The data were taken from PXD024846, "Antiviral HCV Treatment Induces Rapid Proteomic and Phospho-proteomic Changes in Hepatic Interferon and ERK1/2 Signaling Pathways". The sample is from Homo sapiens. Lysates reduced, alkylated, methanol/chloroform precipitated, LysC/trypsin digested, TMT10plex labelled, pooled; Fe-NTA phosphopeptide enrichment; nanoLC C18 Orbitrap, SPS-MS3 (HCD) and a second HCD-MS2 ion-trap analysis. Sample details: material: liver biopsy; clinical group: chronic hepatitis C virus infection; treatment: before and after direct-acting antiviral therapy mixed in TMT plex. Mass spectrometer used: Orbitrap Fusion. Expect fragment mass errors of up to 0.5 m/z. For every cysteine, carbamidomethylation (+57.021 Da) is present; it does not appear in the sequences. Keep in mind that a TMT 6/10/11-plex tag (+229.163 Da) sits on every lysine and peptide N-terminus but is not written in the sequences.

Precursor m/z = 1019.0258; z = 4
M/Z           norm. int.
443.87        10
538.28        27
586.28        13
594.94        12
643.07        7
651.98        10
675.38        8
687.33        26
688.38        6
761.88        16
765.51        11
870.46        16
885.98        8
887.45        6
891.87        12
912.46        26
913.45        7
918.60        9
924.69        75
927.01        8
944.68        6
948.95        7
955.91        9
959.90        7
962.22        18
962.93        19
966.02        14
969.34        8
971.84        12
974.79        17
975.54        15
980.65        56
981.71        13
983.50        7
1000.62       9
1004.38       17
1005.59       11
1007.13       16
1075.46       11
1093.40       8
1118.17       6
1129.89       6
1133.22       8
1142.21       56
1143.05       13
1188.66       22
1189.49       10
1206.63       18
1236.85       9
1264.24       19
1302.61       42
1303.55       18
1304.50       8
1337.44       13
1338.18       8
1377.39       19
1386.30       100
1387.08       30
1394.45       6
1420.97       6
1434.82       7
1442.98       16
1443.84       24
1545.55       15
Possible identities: {"EVQTPQYLNPFDEPEAFVTIKDS(ph)PPQSTK": "favoured, 75%", "EVQTPQYLNPFDEPEAFVTIKDSPPQS(ph)TK": "outside chance, 15%", "EVQTPQYLNPFDEPEAFVTIKDSPPQST(ph)K": "outside chance, 10%"}
Protein: EH domain-binding protein 1 (EHBP1, Q8NDI1) | Location: 313-341 | Taxon: Homo sapiens | Observed mass: 4072.074 Da
Assignments (first sequence):
mz,ion
443.87,y6 2+
586.28,b3
594.94,b8 2+
651.98,b9 2+
675.38,y4-NH3
687.33,b4
688.38,b4 iso1
761.88,y16 3+
870.46,y11 2+
912.46,b6
913.45,b6 iso1
924.69,y20 3+
1075.46,b7
1093.40,y15 2+ or y16-H3PO4 2+
1118.17,b17 2+
1133.22,y16-H2O 2+
1142.21,y16 2+
1188.66,b8
1189.49,b8 iso1
1206.63,y17 2+
1264.24,y18 2+
1302.61,b9
1303.55,b9 iso1
1337.44,y20-H3PO4 2+ or y19 2+
1377.39,y20-H2O 2+
1386.30,y20 2+
1394.45,y21-H3PO4 2+
1545.55,b23-H3PO4 2+